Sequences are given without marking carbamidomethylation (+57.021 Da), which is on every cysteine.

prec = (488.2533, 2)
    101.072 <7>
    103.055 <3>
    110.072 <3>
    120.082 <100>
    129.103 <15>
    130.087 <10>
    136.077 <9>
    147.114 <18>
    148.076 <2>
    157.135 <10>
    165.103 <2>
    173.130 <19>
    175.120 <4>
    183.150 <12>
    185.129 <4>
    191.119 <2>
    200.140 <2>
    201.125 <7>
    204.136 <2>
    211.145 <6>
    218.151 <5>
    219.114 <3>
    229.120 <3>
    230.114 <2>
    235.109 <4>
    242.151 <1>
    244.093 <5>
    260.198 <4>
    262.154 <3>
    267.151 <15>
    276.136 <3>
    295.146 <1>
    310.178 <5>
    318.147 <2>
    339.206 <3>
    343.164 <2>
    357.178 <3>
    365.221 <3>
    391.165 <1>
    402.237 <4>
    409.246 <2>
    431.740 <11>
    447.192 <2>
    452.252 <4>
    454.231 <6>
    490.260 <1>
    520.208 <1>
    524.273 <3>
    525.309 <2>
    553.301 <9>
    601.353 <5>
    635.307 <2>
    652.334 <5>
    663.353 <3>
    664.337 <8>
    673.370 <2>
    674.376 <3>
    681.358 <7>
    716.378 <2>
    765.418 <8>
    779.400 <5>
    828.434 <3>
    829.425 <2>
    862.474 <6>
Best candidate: FFQTSFAK
Chance of being right: 99%
Mods: none; Elemental formula: C48H66N10O12; Mass error: +6.0 ppm; Matched intensity: 56%; Cleavages seen: 7 of 7; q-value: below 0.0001; Protein's organism: Candida albicans; Stretches of unproven order: none
What each peak is:
101.072: imm. Q
120.082: imm. F
129.103: y1-H2O
130.087: y1-NH3
147.114: y1
191.119: internal FA-CO
200.140: y2-H2O
201.125: y2-NH3
218.151: y2
219.114: internal FA
230.114: internal QT
235.109: internal SF
267.151: a2
276.136: internal FQ
295.146: b2
365.221: y3
452.252: y4
553.301: y5
663.353: y6-H2O
664.337: y6-NH3
681.358: y6
828.434: y7

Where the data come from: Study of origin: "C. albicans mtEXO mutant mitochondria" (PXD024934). Sample: Candida albicans. Sample details: material: isolated mitochondria; extract: FASP trypsin digest. The protease used was trypsin. MS instrument: LTQ Orbitrap Elite | fragmentation: HCD.